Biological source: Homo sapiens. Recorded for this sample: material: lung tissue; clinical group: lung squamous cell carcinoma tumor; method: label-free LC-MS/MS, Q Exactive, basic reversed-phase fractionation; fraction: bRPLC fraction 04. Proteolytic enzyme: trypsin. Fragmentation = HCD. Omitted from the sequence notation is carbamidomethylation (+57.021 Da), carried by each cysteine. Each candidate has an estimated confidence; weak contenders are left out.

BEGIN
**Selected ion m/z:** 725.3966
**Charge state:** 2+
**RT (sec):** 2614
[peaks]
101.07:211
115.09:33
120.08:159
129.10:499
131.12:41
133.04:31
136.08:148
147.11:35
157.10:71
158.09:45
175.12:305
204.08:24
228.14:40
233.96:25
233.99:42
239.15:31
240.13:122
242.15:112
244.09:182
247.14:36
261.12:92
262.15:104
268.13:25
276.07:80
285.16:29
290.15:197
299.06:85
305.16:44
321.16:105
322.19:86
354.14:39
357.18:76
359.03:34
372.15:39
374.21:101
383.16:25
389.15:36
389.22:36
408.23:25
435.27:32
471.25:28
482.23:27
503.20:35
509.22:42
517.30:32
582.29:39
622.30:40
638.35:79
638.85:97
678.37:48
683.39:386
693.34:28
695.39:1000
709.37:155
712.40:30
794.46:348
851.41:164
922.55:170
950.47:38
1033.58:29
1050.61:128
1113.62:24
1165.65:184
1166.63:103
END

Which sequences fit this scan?
(+43.01)-IQDQKVPYIFR (firm)

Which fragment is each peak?
y5 695.39 | a1 129.10 | y6 794.46 | y1 175.12 | Imm-Q 101.07 | y9 1165.65 | int QD 244.09 | y7 922.55 | Imm-F 120.08 | Imm-Y 136.08 | y8 1050.61 | int PYI 374.21 | int PY 261.12 | y2 322.19 | b1 157.10 | y5-NH3 678.37 | y1-NH3 158.09 | y2-NH3 305.16 | int QDQ 372.15 | y6-NH3++ 389.22 | y3 435.27 | b2 285.16 | y8-NH3 1033.58 | int DQKV 471.25 | b3-NH3 383.16 | b2-NH3 268.13